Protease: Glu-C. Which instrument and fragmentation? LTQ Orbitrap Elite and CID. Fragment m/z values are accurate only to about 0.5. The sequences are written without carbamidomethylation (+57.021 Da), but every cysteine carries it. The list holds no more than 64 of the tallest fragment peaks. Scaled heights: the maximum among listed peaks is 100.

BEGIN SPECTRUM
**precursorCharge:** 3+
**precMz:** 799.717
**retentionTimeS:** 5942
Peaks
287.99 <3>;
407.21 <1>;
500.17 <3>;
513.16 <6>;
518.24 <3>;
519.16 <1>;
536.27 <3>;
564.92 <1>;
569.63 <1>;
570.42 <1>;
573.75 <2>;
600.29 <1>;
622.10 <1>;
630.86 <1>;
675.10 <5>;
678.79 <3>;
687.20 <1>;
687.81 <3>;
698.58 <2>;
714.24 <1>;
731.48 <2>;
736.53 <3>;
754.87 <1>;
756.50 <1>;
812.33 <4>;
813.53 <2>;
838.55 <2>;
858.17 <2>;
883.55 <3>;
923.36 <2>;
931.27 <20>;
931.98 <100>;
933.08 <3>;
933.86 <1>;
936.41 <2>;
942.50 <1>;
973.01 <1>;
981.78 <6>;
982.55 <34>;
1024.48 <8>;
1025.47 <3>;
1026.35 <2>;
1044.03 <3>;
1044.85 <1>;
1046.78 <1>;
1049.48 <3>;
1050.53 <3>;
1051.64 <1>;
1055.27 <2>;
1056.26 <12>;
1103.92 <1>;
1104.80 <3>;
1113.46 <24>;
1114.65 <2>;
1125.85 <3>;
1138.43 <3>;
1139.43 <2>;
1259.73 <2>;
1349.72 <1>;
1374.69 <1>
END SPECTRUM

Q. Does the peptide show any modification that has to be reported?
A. No, nothing to report.

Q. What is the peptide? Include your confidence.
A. TADFTPFRIPINPDERSEYE
Assignment confidence: firm

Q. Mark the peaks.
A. y_18++ at 1113.46, y_15++ at 931.27, y_8 at 1024.48, y_6 at 812.33, y_8 isotope at 1025.47, b_18++ at 1044.03, b_5 at 536.27, b_9 at 1049.48, b_5-H2O at 518.24, y_9 at 1138.43, b_12++ at 687.81, b_3 at 287.99, b_8 at 936.41, b_15++ at 858.17, y_9 isotope at 1139.43, b_5-H2O isotope at 519.16

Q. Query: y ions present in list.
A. y6, y8, y9, y15 and y18.

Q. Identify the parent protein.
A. UBA domain-containing protein 8 (ucp8, O94685), residues 115 to 134.